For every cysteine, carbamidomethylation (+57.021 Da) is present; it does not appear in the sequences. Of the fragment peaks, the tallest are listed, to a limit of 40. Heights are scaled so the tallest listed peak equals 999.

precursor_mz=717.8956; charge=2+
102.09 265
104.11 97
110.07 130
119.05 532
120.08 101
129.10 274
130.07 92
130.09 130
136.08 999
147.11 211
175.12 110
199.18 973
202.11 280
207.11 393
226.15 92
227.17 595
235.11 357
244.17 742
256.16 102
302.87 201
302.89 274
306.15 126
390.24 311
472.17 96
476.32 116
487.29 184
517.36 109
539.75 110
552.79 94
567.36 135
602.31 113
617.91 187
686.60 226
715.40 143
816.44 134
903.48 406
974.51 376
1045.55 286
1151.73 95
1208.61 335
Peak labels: y1-H2O 129.10, y1-NH3 130.09, imm. Y 136.08, y1 147.11, a2 199.18, int YA-CO 207.11, y2-H2O 226.15, b2 227.17, int YA 235.11, y2 244.17, int YAA 306.15, b3 390.24, y5 487.29, y6 602.31, y7 715.40, y8 816.44, y9 903.48, y10 974.51, y11 1045.55, y12 1208.61
First choice: LIYAASTLDSGVPK
Match confidence: 0.99
Chemical formula: C65H107N15O21 | Calculated mass: 1433.7766 Da | Precursor error: +0.0 ppm | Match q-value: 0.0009 | Protein match: Immunoglobulin kappa chain variable 9-124 (Igkv9-124, A0A0G2JDR3) | Organism: Mus musculus

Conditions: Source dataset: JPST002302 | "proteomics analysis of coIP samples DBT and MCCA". The specimen is from Mus musculus. Recorded for this sample: treatment: IgG control pull-down. Digestion enzyme: trypsin. Spectra were acquired by HCD fragmentation; the instrument was Q Exactive.